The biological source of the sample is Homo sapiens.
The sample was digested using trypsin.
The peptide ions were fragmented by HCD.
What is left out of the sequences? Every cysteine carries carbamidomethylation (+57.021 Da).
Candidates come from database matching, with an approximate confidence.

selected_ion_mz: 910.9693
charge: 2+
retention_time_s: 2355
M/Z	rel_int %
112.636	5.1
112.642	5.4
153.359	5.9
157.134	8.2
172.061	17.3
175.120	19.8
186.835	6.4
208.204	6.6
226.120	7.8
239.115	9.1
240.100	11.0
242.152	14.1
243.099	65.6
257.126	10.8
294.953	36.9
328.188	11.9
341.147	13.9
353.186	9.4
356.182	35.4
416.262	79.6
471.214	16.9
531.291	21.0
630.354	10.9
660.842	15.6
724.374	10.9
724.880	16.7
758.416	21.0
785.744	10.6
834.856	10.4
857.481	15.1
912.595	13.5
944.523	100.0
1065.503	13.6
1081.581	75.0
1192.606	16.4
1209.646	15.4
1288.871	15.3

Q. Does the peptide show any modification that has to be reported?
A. Yes, namely acetylation on the N-terminus.

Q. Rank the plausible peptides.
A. [Acetyl]-EALQQQHSVQVDQLR, probability 0.99

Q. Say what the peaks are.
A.
y1: 175.120
y3: 416.262
y4: 531.291
y5: 630.354
y6: 758.416
y7: 857.481
y8: 944.523
y9: 1081.581
y10: 1209.646
b1: 172.061
b2: 243.099
b3: 356.182
y10-NH3: 1192.606
y11-NH3²⁺: 660.842
y12-H2O²⁺: 724.374
a3: 328.188
internal LQ: 242.152
internal QQ: 257.126
y12-H2O²⁺ isotope: 724.880

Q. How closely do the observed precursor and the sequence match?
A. The theoretical value, m/z 910.9661, yields a relative error of +3.5 ppm.

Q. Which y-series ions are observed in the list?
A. y1, y3, y4, y5, y6, y7, y8, y9 and y10.